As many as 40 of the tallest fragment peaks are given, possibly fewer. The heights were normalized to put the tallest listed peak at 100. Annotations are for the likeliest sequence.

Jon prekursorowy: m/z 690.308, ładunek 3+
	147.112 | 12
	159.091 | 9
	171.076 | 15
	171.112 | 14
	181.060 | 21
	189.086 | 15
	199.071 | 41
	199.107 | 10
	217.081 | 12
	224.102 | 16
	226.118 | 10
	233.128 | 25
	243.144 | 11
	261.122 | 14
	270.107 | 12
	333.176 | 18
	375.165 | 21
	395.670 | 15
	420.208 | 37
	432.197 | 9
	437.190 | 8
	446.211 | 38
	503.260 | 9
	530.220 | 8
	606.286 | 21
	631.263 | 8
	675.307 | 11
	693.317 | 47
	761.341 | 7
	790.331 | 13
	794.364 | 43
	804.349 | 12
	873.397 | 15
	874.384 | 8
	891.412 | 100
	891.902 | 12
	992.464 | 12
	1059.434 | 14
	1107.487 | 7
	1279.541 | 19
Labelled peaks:
147.112: y1
159.091: Imm-W
171.112: internal TP-CO
189.086: a2
199.071: b2-H2O
199.107: internal TP
217.081: b2
233.128: internal PY-CO
243.144: internal NK
261.122: internal PY
270.107: b3-H2O
333.176: y3
375.165: internal PYN
420.208: y4
446.211: y8(2+)
503.260: internal PYNK
530.220: b5-H2O
606.286: y5
631.263: y12-H2O(2+)
675.307: y6-H2O
693.317: y6
761.341: y14(2+)
794.364: y7
874.384: y8-NH3
891.412: y8
992.464: y9
1059.434: b10-H2O
1107.487: y10
1279.541: y12
Proposed sequence: ESAPYNKGDDTPTSWSGEK, probability 0.99
PTMs: none
Monoisotopic mass: 2067.9021 Da
Matched intensity: 81%
Organism: Phaeodactylum tricornutum
Observed mass: 2067.902 Da
Residues whose order the peaks leave open: E1-S2, A3-Y5, N6-K7, G8-D9, G17-E18

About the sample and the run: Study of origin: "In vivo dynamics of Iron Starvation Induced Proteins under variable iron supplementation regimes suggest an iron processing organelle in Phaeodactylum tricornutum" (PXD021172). Sample from Phaeodactylum tricornutum. Sample conditions: material: cells. Protease used: trypsin. The instrument was Q Exactive Plus.